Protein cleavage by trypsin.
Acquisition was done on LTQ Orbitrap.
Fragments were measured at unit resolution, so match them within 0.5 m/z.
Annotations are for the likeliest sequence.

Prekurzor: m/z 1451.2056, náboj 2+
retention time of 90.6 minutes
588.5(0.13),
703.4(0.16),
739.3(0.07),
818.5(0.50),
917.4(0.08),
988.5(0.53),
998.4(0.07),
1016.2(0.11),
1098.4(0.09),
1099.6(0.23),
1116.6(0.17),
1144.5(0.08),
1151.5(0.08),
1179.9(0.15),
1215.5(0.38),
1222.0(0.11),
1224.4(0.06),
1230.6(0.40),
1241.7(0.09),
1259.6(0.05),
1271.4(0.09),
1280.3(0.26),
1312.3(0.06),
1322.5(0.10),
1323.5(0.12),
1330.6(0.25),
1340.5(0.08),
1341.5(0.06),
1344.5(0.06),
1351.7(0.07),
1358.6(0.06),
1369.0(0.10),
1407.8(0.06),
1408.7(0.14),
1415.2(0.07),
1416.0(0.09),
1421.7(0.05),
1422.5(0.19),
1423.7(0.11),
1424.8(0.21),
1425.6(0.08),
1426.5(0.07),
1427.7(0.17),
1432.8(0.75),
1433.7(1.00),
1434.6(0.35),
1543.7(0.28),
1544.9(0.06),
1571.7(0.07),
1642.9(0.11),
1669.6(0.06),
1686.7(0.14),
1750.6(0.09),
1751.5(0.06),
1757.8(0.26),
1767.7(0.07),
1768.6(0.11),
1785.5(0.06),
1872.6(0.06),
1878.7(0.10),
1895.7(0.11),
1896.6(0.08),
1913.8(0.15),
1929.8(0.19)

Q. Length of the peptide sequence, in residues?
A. Residue count: 29.

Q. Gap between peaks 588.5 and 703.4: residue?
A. That is a gap of 114.9, so it matches aspartate (D) (residue mass 115.0).

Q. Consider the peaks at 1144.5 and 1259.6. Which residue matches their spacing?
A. Difference 115.1, in line with aspartate (D) (residue mass 115.0).

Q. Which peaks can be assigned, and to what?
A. 588.5 y5, 703.4 y6, 818.5 y7, 988.5 y9, 1098.4 y10-H2O, 1099.6 y10-NH3, 1116.6 y10, 1144.5 b13, 1151.5 y23(2+), 1179.9 y24(2+), 1215.5 y11, 1230.6 y25(2+), 1241.7 b14-H2O, 1259.6 b14, 1280.3 y26(2+), 1330.6 y12, 1340.5 b15-H2O, 1358.6 b15, 1427.7 y13-NH3, 1543.7 y14, 1571.7 b17, 1642.9 y15, 1669.6 b18-NH3, 1686.7 b18, 1757.8 y16, 1767.7 b19-H2O, 1895.7 b20-H2O, 1896.6 b20-H2O iso1, 1913.8 b20, 1929.8 y18

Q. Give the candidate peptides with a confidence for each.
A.
  QTIVTGGGSGNGDDVVNDVQGIDDVQTIK | 99%